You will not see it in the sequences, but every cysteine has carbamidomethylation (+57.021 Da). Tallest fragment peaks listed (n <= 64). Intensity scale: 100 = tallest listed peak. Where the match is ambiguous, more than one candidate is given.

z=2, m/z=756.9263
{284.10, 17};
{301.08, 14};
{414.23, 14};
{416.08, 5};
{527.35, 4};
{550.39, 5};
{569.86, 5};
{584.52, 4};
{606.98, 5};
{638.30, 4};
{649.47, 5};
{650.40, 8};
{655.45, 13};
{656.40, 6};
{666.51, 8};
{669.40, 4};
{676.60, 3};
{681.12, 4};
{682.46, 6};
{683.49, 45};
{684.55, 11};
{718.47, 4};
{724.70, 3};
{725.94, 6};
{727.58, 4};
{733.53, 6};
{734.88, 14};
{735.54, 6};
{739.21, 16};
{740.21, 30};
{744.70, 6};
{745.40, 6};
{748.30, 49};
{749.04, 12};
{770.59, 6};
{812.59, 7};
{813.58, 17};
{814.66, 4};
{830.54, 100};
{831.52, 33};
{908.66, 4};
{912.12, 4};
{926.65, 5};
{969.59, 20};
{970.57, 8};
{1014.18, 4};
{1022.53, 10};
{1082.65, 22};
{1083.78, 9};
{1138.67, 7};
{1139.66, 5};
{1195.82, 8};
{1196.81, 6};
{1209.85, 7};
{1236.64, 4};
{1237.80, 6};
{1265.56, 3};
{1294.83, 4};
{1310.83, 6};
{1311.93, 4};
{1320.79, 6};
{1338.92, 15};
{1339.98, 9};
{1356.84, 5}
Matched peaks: 733.53 [y6]; 830.54 [y7 +P]; 550.39 [y9++ +IR]; 606.98 [y10++ +I]; 301.08 [b2 +WN]; 414.23 [b3 +I]; 527.35 [b4 +I]; 683.49 [b5 +R]; 1138.67 [b9]; 1237.80 [b10 +V]; 1338.92 [b11 +T]; 812.59 [y7-H2O]; 813.58 [y7-NH3]; 969.59 [y8-NH3]; 1082.65 [y9-NH3]; 1195.82 [y10-NH3]; 284.10 [b2-NH3]; 666.51 [b5-NH3]; 1320.79 [b11-H2O]; 655.45 [a5]; 1209.85 [a10]; 1310.83 [a11]; 748.30 [precursor-H2O++]; 684.55 [b5 13C]; 814.66 [y7-NH3 13C]; 831.52 [y7 13C]; 970.57 [y8-NH3 13C]; 1083.78 [y9-NH3 13C]; 1139.66 [b9 13C]; 1196.81 [y10-NH3 13C]; 1339.98 [b11 13C]
Leading candidate: WNIIRPPFNVTR (prob. 99%)
Modified residues: none; Calculated monoisotopic mass: 1511.8361 Da; Intensity explained: 70%; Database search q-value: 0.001; Protein match: Histidinol-phosphate aminotransferase (hisC, A6QF32); Organism: Staphylococcus aureus; Measured neutral mass: 1511.838 Da; Order not shown by the fragments: W1-N2, P7-N9

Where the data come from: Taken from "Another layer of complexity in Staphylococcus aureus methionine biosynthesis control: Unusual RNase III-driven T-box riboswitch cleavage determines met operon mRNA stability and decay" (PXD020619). The sample was prepared from Staphylococcus aureus subsp. aureus str. Newman. Recorded for this sample: strain: Newman; material: cells; medium: chemically defined medium without methionine; treatment: methionine addition after methionine deprivation; dose: 10 mM methionine; time: 240 min after methionine addition; method: Orbitrap Elite, label-free. Proteins were proteolysed with trypsin. Peptide fragmentation: CID. MS2 resolution: low (0.5 m/z tolerance).